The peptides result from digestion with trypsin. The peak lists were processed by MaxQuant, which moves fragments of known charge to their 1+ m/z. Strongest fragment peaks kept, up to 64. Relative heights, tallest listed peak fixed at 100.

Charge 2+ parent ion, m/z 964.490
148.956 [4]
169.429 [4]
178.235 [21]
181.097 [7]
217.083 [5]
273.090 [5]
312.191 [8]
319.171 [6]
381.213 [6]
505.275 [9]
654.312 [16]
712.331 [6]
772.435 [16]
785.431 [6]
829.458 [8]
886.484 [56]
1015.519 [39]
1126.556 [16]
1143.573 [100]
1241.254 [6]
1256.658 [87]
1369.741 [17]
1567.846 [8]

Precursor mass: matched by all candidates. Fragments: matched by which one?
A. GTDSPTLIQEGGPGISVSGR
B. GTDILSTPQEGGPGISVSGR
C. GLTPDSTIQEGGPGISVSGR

Option A, GTDSPTLIQEGGPGISVSGR. Matched b and y ions per candidate: 10 for A, 7 for B and 8 for C.

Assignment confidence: 0.99
Peak annotations:
y_12: 1143.57
y_13: 1256.66
y_10: 886.48
y_11: 1015.52
y_14: 1369.74
b_7-H2O: 654.31
y_12-NH3: 1126.56
y_8: 772.44
y_5: 505.28
y_16: 1567.85
int(PTL): 312.19
y_9: 829.46
y_3: 319.17
int(TD): 217.08